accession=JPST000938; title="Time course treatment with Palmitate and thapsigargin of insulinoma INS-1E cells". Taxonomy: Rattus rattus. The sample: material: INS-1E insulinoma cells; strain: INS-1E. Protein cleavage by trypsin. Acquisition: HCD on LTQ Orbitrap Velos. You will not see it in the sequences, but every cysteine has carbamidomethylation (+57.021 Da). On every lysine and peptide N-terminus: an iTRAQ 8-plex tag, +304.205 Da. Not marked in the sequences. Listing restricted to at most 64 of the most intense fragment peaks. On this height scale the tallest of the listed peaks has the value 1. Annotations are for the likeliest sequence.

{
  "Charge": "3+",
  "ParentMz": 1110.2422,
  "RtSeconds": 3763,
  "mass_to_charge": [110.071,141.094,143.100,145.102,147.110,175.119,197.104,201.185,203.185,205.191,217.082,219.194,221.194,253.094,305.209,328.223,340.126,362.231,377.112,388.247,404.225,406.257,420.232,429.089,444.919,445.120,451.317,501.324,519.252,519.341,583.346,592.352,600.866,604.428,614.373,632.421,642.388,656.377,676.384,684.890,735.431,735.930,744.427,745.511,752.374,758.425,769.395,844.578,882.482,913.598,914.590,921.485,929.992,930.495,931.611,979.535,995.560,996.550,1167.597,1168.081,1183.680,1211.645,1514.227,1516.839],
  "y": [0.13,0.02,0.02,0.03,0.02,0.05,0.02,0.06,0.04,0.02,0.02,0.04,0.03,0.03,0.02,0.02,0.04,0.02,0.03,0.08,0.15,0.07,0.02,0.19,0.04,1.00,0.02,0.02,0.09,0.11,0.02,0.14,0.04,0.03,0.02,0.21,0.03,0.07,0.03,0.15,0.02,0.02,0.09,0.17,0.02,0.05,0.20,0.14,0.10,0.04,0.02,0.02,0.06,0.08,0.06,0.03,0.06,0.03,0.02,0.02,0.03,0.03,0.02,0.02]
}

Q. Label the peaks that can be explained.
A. 632.42 is b3; 769.40 is y6; 745.51 is b4; 684.89 is b10++; 404.23 is y3; 844.58 is b5; 592.35 is b8++; 110.07 is H immonium; 519.34 is b2; 882.48 is y7; 519.25 is y4; 930.50 is b14++ iso1; 656.38 is b9++; 406.26 is b1; 995.56 is y8; 931.61 is b6; 929.99 is b14++; 758.43 is b11++; 175.12 is y1; 913.60 is b6-H2O; 340.13 is internal SHD; 1211.65 is y10; 604.43 is a3; 253.09 is internal HD; 676.38 is b10-NH3++; 979.54 is b15++; 996.55 is y8 iso1; 1183.68 is b8; 377.11 is internal CTD; 921.49 is b14-NH3++; 305.21 is intact tag; 583.35 is b8-H2O++; 1168.08 is b18++ iso1; 914.59 is b6-H2O iso1; 752.37 is y6-NH3; 501.32 is b2-H2O; 1167.60 is b18++; 217.08 is internal TD

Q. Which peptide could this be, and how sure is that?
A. TLLIVSHDQGFLDDVCTDIIHLDTQR (99%)

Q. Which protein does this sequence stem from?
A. ATP-binding cassette sub-family F member 1 (Abcf1, Q6MG08, Rattus norvegicus), residues 494 to 519 (other genes whose proteins hold it: 1).